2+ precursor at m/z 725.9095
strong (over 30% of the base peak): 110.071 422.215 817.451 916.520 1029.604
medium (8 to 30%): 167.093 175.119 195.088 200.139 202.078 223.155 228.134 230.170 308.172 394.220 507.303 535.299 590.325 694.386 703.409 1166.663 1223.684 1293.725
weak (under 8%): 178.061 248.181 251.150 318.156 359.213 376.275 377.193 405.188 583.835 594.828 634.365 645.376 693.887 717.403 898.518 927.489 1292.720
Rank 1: NLGHIVNISSVAAR (confidence 99%)
PTMs: none
Formula: C62H107N21O19
Error: -0.5 ppm
Bond coverage: 8 of 13
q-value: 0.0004
Protein match: SDR family NAD(P)-dependent oxidoreductase (EU348_19190, A0A411DS69)
Peak labels: 916.520 y9, 1029.604 y10, 110.071 imm H, 817.451 y8, 422.215 b4, 195.088 int(GH), 394.220 a4, 590.325 y6, 308.172 int(LGH), 167.093 int(GH-CO), 1223.684 y12, 200.139 a2, 175.119 y1, 703.409 y7, 223.155 int(HI-CO), 228.134 b2, 535.299 b5, 507.303 a5, 1166.663 y11, 405.188 b4-NH3, 251.150 int(HI), 717.403 parent-NH3^2+, 898.518 y9-H2O, 634.365 b6, 583.835 y11^2+, 594.828 b12-NH3^2+

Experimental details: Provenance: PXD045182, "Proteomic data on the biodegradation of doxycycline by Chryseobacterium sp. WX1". Organism of origin: Chryseobacterium sp. P567. Peptides were produced with trypsin as the protease. The instrument in this experiment was Orbitrap Exploris 480; ions were fragmented by HCD.